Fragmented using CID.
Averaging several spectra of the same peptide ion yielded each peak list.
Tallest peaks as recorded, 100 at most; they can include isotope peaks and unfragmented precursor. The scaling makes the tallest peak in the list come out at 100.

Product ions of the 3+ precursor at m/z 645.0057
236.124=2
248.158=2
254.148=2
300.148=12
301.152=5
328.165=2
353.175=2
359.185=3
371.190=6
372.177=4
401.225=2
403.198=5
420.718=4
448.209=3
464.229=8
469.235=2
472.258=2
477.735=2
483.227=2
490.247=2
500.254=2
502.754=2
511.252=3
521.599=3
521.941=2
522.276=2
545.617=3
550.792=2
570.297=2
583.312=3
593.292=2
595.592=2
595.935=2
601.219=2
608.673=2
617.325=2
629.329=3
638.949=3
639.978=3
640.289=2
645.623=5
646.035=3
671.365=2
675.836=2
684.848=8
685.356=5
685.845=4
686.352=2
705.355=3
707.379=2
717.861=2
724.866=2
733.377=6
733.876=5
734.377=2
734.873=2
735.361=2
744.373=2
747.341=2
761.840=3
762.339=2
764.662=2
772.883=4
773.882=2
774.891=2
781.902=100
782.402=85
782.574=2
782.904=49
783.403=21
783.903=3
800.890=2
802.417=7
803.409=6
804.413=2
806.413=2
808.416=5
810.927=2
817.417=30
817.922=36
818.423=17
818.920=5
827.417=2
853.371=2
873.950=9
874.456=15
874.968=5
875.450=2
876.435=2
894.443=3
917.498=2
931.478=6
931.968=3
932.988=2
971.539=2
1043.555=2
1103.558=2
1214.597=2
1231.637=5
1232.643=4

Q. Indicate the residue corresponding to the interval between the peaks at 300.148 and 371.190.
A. Peak-to-peak difference 71.042; matches alanine (A), residue mass 71.037.

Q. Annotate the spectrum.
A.
* 248.158 = y2 +TK
* 464.229 = y4 +SE
* 705.355 = y6 +IQ
* 806.413 = y7 +T
* 511.252 = y9^2 +QS
* 1231.637 = y11 +PL
* 684.848 = y12^2 +H
* 733.377 = y13^2 +P
* 781.902 = y14^2 +P
* 817.417 = y15^2 +A
* 873.950 = y16^2 +L
* 931.478 = y17^2 +D
* 300.148 = b3 +ADL
* 371.190 = b4 +A
* 671.365 = b13^2
* 359.185 = y3-18
* 876.435 = y8-17
* 502.754 = y9-17^2
* 1214.597 = y11-17
* 675.836 = y12-18^2
* 724.866 = y13-17^2
* 772.883 = y14-18^2
* 808.416 = y15-18^2
* 353.175 = b4-18
* 403.198 = internal-APPH
* 301.152 = b3+i
* 685.356 = y12^2+i
* 733.876 = y13^2+i
* 734.377 = y13^2+2i
* 734.873 = y13^2+3i
* 782.402 = y14^2+i
* 782.904 = y14^2+2i
* 783.403 = y14^2+3i
* 817.922 = y15^2+i
* 818.423 = y15^2+2i
* 818.920 = y15^2+3i
* 874.456 = y16^2+i
* 874.968 = y16^2+2i
* 931.968 = y17^2+i
* 1232.643 = y11+i

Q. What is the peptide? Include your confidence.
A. ADLAPPHPLQSTIQSETK (prob. 99%)

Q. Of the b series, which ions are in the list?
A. b3, b4 and b13.

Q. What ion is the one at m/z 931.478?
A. Peak at m/z 931.478, assigned y17^2: the last 17 residues (DLAPPHPLQSTIQSETK), charge 2+.

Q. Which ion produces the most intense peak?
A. The ion at m/z 781.902 is y14^2, corresponding to the last 14 residues (PPHPLQSTIQSETK), charge 2+.